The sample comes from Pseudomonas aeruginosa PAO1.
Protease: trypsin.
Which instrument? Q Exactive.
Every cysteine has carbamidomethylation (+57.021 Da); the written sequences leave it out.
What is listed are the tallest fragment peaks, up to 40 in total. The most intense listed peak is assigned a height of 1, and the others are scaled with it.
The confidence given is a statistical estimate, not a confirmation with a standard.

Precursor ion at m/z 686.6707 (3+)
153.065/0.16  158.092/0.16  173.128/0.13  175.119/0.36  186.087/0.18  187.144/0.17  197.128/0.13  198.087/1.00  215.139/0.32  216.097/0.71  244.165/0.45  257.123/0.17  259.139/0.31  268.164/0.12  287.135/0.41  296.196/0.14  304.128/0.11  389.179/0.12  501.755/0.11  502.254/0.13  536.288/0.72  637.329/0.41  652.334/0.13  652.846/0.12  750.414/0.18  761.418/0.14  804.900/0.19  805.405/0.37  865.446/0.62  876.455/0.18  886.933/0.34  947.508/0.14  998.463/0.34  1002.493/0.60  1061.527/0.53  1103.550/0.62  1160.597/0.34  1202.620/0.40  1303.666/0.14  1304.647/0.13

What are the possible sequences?
GSAAYGTFTVTHDITPYTR (99%)

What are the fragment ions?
[(175.119, "y1"), (536.288, "y4"), (637.329, "y5"), (750.414, "y6"), (865.446, "y7"), (1002.493, "y8"), (501.755, "y8²⁺"), (1103.550, "y9"), (1202.620, "y10"), (1303.666, "y11"), (652.334, "y11²⁺"), (804.900, "y14²⁺"), (216.097, "b3"), (287.135, "b4"), (158.092, "y1-NH3"), (259.139, "y2-NH3"), (198.087, "b3-H2O"), (187.144, "int(IT-CO)"), (197.128, "int(IT-H2O)"), (215.139, "int(IT)"), (502.254, "y8²⁺ isotope"), (805.405, "y14²⁺ isotope")]